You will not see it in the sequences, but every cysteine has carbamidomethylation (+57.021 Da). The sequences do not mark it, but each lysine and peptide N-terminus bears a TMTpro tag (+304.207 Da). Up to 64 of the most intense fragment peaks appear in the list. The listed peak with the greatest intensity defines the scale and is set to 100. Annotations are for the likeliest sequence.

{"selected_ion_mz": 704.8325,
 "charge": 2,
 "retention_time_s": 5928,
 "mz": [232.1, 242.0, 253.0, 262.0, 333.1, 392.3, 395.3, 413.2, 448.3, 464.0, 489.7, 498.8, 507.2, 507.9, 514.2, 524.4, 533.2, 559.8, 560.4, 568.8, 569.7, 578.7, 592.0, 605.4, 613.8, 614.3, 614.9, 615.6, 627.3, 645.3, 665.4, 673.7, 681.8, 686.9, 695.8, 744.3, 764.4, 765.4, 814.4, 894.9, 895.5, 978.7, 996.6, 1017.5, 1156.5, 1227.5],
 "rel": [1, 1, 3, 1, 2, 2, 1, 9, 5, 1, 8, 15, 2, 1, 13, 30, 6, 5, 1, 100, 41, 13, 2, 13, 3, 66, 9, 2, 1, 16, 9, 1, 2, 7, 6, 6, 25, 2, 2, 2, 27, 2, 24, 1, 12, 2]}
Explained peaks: y2 +AY at 253.0 | y3 +C at 413.2 | y4 +T at 514.2 | y5 +M at 645.3 | y6 +V at 744.3 | b3 +SSW at 665.4 | b4 +V at 764.4 | b5 +M at 895.5 | b6 +T at 996.6 | b7 +C at 1156.5 | b8 +A at 1227.5 | parent-18^2 at 695.8 | b4+i at 765.4
Best match: SSWVMTCAY, near certain
Modifications: only the fixed ones; Molecular formula: C56[13C]7H94N12[15N]2O18S2; Monoisotopic mass: 1407.6487 Da; Error: +1.2 ppm; Intensity explained: 31%; Backbone bonds with an ion: 6 of 8; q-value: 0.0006; Precursor neutral mass: 1407.650 Da

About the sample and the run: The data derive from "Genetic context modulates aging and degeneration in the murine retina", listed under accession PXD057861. Organism of origin: Mus musculus. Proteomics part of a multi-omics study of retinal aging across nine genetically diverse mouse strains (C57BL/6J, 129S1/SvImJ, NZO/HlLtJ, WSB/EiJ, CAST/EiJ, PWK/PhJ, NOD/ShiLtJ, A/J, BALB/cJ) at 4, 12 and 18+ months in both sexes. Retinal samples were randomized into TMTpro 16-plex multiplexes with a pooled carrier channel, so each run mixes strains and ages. The sample: material: retina; mixed conditions: nine mouse strains at 4, 12 and 18 months, both sexes, plus pooled carrier channel. Enzyme: trypsin. Instrument and fragmentation method: Orbitrap Eclipse, CID. MS2 resolution: low (0.5 m/z tolerance).